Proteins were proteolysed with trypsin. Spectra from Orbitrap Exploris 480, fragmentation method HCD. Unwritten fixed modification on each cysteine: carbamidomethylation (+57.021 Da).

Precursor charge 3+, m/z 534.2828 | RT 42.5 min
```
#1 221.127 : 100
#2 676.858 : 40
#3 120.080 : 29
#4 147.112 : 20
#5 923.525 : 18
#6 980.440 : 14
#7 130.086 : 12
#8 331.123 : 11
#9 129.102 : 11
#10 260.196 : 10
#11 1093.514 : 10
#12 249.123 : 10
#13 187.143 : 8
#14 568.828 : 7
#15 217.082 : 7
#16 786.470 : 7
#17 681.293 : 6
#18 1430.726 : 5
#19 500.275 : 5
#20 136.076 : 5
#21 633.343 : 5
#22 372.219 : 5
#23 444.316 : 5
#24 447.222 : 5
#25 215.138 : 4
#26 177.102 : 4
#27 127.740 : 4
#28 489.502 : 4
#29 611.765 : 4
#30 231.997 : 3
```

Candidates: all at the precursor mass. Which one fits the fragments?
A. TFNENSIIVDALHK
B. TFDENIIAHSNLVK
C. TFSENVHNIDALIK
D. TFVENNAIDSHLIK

C fits best. The matched b and y ions number 3 for A, 3 for B, 10 for C and 5 for D.

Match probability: 0.99
Fragment ions:
120.08,imm F
129.10,y1-18
130.09,y1-17
147.11,y1
187.14,y3^2
217.08,int(SE)
221.13,a2
249.12,b2
260.20,y2
331.12,int(SEN)
444.32,y4
568.83,y10^2
633.34,y11^2
676.86,y12^2
786.47,y7
923.53,y8